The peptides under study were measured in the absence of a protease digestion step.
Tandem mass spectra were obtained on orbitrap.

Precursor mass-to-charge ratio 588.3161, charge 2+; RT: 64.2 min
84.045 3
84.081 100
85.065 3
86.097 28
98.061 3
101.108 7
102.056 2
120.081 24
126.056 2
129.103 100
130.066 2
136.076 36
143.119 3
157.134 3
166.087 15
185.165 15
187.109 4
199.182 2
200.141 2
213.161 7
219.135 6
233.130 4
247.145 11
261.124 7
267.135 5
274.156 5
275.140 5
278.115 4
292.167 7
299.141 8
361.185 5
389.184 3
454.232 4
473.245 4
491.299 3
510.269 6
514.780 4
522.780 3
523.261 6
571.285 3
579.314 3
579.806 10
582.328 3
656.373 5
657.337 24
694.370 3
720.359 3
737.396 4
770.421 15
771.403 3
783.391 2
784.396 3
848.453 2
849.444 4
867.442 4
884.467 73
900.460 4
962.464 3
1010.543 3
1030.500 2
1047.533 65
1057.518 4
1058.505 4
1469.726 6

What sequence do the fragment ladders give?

The 2+ precursor ion, m/z 588.3161, has neutral mass 1174.618 Da.

y ladder from the C-terminus, baseline water + proton = 19.018:
y1 166.087: +147.069 = F
y2 267.135: +101.048 = T
y4 510.269: +243.134 = a gap, perhaps D + K, or R + S
y5 657.337: +147.068 = F
y6 770.421: +113.084 = L/I
y7 884.467: +114.046 = N
y8 1047.533: +163.066 = Y
MH+ minus the last y ion: 128.09 = K

b ladder, read from the N-terminal end, beginning with a proton (1.007):
b2 292.167: +291.160 = a gap, perhaps K + Y
b(n) 1010.543: +718.376 = a gap, left open
Beyond the last b ion, up to the whole peptide (MH+, less water): 147.07 = F

Result: KYNLF[gap 243.134]TF, incomplete where a mass is shown. L stands for leucine or isoleucine, which have the same mass.

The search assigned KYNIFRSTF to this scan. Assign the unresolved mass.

243.134 Da is RS, whose residues add up to 243.133.
Whole peptide: calculated 1174.613 Da, measured 1174.618.

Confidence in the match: high
Identified fragments: immonium K-NH3 (84.081), immonium L/I (86.097), a1 (101.108), immonium F (120.081), immonium Y (136.076), y1 (166.087), y2 (267.135), b2-H2O (274.156), b2-NH3 (275.140), int. YN (278.115), b2 (292.167), b3-NH3 (389.184), y4 (510.269), precursor-H2O 2+ (579.314), precursor-NH3 2+ (579.806), y5 (657.337), y6 (770.421), y7-NH3 (867.442), y7 (884.467), b8 (1010.543), y8-NH3 (1030.500), y8 (1047.533)